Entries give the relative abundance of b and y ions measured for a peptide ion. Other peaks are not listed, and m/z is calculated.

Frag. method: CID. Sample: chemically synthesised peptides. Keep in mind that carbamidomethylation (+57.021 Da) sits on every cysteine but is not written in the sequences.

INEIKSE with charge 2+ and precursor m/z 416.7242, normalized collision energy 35
148.060 : 3 (y1)
228.134 : 52 (b2)
235.092 : 7 (y2)
303.161 : 4 (y5 2+)
343.198 : 3 (b6 2+)
357.177 : 33 (b3)
360.182 : 6 (y6 2+)
363.187 : 32 (y3)
470.261 : 7 (b4)
476.271 : 36 (y4)
598.356 : 3 (b5)
605.314 : 100 (y5)
685.388 : 6 (b6)
719.357 : 30 (y6)

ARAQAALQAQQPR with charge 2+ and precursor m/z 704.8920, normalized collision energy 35
228.146 : 13 (b2)
272.172 : 28 (y2)
299.183 : 10 (b3)
341.703 : 6 (b7 2+)
364.196 : 1 (y6 2+)
400.230 : 17 (y3)
405.733 : 4 (b8 2+)
420.738 : 2 (y7 2+)
427.241 : 15 (b4)
441.251 : 9 (b9 2+)
456.257 : 7 (y8 2+)
491.775 : 1 (y9 2+)
498.278 : 12 (b5)
505.281 : 5 (b10 2+)
528.289 : 27 (y4)
569.315 : 34 (b6)
591.323 : 1 (y11 2+)
599.326 : 52 (y5)
617.836 : 9 (b12 2+)
669.373 : 11 (y12 2+)
682.399 : 41 (b7)
727.385 : 58 (y6)
810.458 : 46 (b8)
840.469 : 67 (y7)
881.495 : 28 (b9)
911.506 : 75 (y8)
982.543 : 75 (y9)
1009.554 : 53 (b10)
1110.601 : 41 (y10)
1137.612 : 100 (b11)
1181.639 : 85 (y11)
1234.665 : 8 (b12)

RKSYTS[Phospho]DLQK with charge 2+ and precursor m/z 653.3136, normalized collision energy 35
275.171 : 9 (y2)
285.203 : 34 (b2)
318.677 : 1 (b5 2+)
335.644 : 2 (y5 2+)
372.235 : 14 (b3)
386.168 : 1 (y6 2+)
388.255 : 100 (y3)
402.176 : 3 (b6 2+)
459.689 : 14 (b7 2+)
467.700 : 7 (y7 2+)
503.282 : 38 (y4)
511.216 : 5 (y8 2+)
516.232 : 14 (b8 2+)
535.299 : 12 (b4)
575.263 : 17 (y9 2+)
580.261 : 62 (b9 2+)
636.346 : 59 (b5)
670.281 : 6 (y5)
771.328 : 7 (y6)
803.345 : 16 (b6)
918.372 : 50 (b7)
934.392 : 15 (y7)
1021.424 : 46 (y8)
1031.456 : 15 (b8)
1149.519 : 2 (y9)
1159.514 : 33 (b9)

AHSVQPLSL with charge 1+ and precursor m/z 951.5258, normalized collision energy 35
296.135 : 7 (b3)
332.218 : 1 (y3)
395.204 : 6 (b4)
429.271 : 27 (y4)
523.262 : 100 (b5)
557.329 : 17 (y5)
620.315 : 6 (b6)
733.399 : 42 (b7)
743.430 : 9 (y7)
820.431 : 55 (b8)
880.489 : 4 (y8)

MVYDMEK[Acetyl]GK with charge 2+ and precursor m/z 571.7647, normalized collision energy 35
204.134 : 3 (y2)
231.116 : 21 (b2)
374.240 : 4 (y3)
394.180 : 5 (b3)
456.710 : 14 (y7 2+)
503.282 : 8 (y4)
506.244 : 2 (y8 2+)
509.206 : 5 (b4)
634.323 : 9 (y5)
640.247 : 3 (b5)
749.350 : 20 (y6)
769.290 : 2 (b6)
912.413 : 100 (y7)
939.395 : 4 (b7)
996.417 : 1 (b8)
1011.482 : 5 (y8)

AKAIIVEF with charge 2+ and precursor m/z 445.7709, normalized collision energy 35
166.086 : 46 (y1)
200.139 : 4 (b2)
271.176 : 2 (b3)
295.129 : 21 (y2)
298.710 : 6 (b6 2+)
363.231 : 100 (b7 2+)
384.261 : 85 (b4)
394.197 : 29 (y3)
410.252 : 3 (y7 2+)
497.345 : 41 (b5)
507.281 : 79 (y4)
596.413 : 43 (b6)
620.365 : 2 (y5)
691.403 : 9 (y6)
725.456 : 86 (b7)

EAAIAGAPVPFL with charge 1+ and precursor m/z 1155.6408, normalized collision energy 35
376.223 : 33 (y3)
456.245 : 2 (b5)
513.267 : 3 (b6)
572.344 : 76 (y5)
584.304 : 26 (b7)
643.381 : 8 (y6)
681.357 : 5 (b8)
700.403 : 21 (y7)
771.440 : 20 (y8)
780.425 : 100 (b9)
877.478 : 2 (b10)
884.524 : 8 (y9)
955.561 : 5 (y10)
1024.546 : 53 (b11)
1026.598 : 1 (y11)

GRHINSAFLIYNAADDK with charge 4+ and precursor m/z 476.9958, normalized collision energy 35
260.124 : 1 (y5 2+)
262.140 : 3 (y2)
317.146 : 10 (y6 2+)
333.178 : 2 (b6 2+)
370.545 : 18 (b10 3+)
377.167 : 5 (y3)
398.677 : 25 (y7 2+)
424.900 : 19 (b11 3+)
442.230 : 4 (b8 2+)
448.204 : 21 (y4)
455.219 : 3 (y8 2+)
462.914 : 8 (b12 3+)
464.273 : 2 (b4)
486.593 : 22 (b13 3+)
498.772 : 68 (b9 2+)
510.272 : 3 (b14 3+)
519.241 : 12 (y5)
548.615 : 3 (b15 3+)
555.314 : 100 (b10 2+)
585.295 : 2 (y10 2+)
586.957 : 1 (b16 3+)
616.651 : 2 (y16 3+)
633.284 : 20 (y6)
636.846 : 17 (b11 2+)
693.867 : 12 (b12 2+)
729.386 : 2 (b13 2+)
796.347 : 13 (y7)

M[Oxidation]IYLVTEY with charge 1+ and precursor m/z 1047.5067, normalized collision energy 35
412.171 : 2 (y3)
424.190 : 22 (b3)
511.240 : 1 (y4)
537.274 : 22 (b4)
624.324 : 7 (y5)
636.343 : 75 (b5)
737.390 : 25 (b6)
787.387 : 9 (y6)
866.433 : 100 (b7)

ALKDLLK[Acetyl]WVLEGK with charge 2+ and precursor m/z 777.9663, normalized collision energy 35
313.223 : 2 (b3)
333.177 : 17 (y3)
428.250 : 16 (b4)
446.261 : 26 (y4)
505.805 : 2 (b8 2+)
541.334 : 22 (b5)
545.329 : 25 (y5)
555.340 : 2 (b9 2+)
611.882 : 3 (b10 2+)
621.858 : 3 (y10 2+)
654.419 : 33 (b6)
676.403 : 5 (b11 2+)
685.906 : 100 (y11 2+)
704.914 : 2 (b12 2+)
731.409 : 83 (y6)
742.448 : 10 (y12 2+)
824.524 : 54 (b7)
901.514 : 69 (y7)
1010.603 : 25 (b8)
1014.598 : 49 (y8)
1109.672 : 42 (b9)
1127.682 : 33 (y9)
1222.756 : 39 (b10)
1242.709 : 74 (y10)
1351.798 : 45 (b11)
1370.804 : 9 (y11)
1408.820 : 9 (b12)

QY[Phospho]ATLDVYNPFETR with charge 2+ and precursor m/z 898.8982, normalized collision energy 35
276.167 : 6 (y2)
372.096 : 4 (b2)
405.209 : 4 (y3)
443.133 : 6 (b3)
544.180 : 4 (b4)
552.278 : 5 (y4)
627.312 : 2 (y10 2+)
649.330 : 100 (y5)
657.264 : 9 (b5)
713.354 : 2 (y12 2+)
763.373 : 83 (y6)
772.291 : 9 (b6)
834.869 : 10 (y13 2+)
871.360 : 22 (b7)
926.437 : 78 (y7)
1025.505 : 47 (y8)
1034.423 : 11 (b8)
1140.532 : 70 (y9)
1148.466 : 27 (b9)
1245.519 : 2 (b10)
1253.616 : 21 (y10)
1354.664 : 18 (y11)
1392.587 : 3 (b11)
1425.701 : 12 (y12)
1521.630 : 6 (b12)
1622.677 : 1 (b13)

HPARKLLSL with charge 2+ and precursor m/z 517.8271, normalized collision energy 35
219.134 : 4 (y2)
235.119 : 14 (b2)
352.222 : 2 (b6 2+)
400.771 : 3 (y7 2+)
408.764 : 21 (b7 2+)
445.302 : 1 (y4)
449.298 : 100 (y8 2+)
452.280 : 18 (b8 2+)
462.257 : 6 (b4)
590.352 : 2 (b5)
703.436 : 3 (b6)
729.498 : 2 (y6)
800.535 : 16 (y7)
816.520 : 2 (b7)
897.588 : 24 (y8)

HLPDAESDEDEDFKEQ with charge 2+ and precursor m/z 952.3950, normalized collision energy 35
276.119 : 1 (y2)
404.214 : 4 (y3)
463.230 : 4 (b4)
520.214 : 1 (y8 2+)
534.267 : 2 (b5)
551.282 : 16 (y4)
663.310 : 7 (b6)
666.309 : 5 (y5)
750.342 : 3 (b7)
795.352 : 10 (y6)
814.839 : 2 (b14 2+)
827.324 : 13 (y14 2+)
865.369 : 15 (b8)
879.360 : 42 (b15 2+)
883.866 : 16 (y15 2+)
910.379 : 5 (y7)
994.411 : 7 (b9)
1039.422 : 12 (y8)
1109.438 : 16 (b10)
1154.448 : 3 (y9)
1238.481 : 9 (b11)
1241.480 : 10 (y10)
1353.508 : 31 (b12)
1370.523 : 4 (y11)
1441.560 : 13 (y12)
1500.576 : 22 (b13)
1556.587 : 1 (y13)
1628.671 : 6 (b14)
1653.640 : 100 (y14)
1766.724 : 2 (y15)

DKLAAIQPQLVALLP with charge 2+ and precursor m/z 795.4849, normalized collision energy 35
499.287 : 2 (b5)
612.372 : 15 (b6)
625.428 : 6 (y6)
681.411 : 33 (b13 2+)
737.953 : 100 (b14 2+)
740.430 : 8 (b7)
850.540 : 4 (y8)
978.598 : 4 (y9)
1177.694 : 2 (b11)
1248.731 : 1 (b12)
1361.815 : 6 (b13)